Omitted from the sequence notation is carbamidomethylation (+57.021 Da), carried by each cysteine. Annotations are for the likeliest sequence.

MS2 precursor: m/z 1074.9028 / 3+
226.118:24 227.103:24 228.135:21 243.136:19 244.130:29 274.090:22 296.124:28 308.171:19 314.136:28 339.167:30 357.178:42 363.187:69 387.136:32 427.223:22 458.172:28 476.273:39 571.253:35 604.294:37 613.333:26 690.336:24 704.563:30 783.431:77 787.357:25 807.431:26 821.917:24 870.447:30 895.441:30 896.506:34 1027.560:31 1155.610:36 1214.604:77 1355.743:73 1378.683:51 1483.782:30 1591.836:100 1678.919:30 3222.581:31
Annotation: internal EP = 227.10 | internal VQ = 228.14 | internal IE = 243.14 | internal DK = 244.13 | internal EPS-H2O = 296.12 | internal GLH = 308.17 | internal EPS = 314.14 | y3 = 363.19 | b4-NH3 = 427.22 | y4 = 476.27 | y5 = 613.33 | y7 = 783.43 | b7 = 787.36 | b16^2 = 870.45 | y8 = 896.51 | y9 = 1027.56 | y10 = 1155.61 | b11 = 1214.60 | y12 = 1355.74 | y13 = 1483.78 | y15-NH3 = 1678.92
Proposed peptides:
1) SLDKNNDGKIEPSEIVQSLQMLGLHISEK (prob. 0.90)
Mods: none; Elemental formula: C138H232N38O48S; Calculated monoisotopic mass: 3221.6602 Da; Share of listed intensity explained: 58%; Cleavages seen: 11 of 28; Protein match: Mitochondrial adenyl nucleotide antiporter SLC25A24 (Slc25a24, Q8BMD8); Residues: 97-125; Organism: Mus musculus; Neutral mass: 3221.687 Da; Order not fixed by the main ion series: S1-D7, G8-E11, P12-V16, S18-L19, G23-L24, S27-K29

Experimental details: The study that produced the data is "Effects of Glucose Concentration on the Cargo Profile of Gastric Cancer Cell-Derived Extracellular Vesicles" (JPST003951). Organism: Mus musculus. Recorded for this sample: strain: GAN-KP gastric cancer cells; material: extracellular vesicles from conditioned medium. Enzyme: trypsin. Acquisition was done on Q Exactive.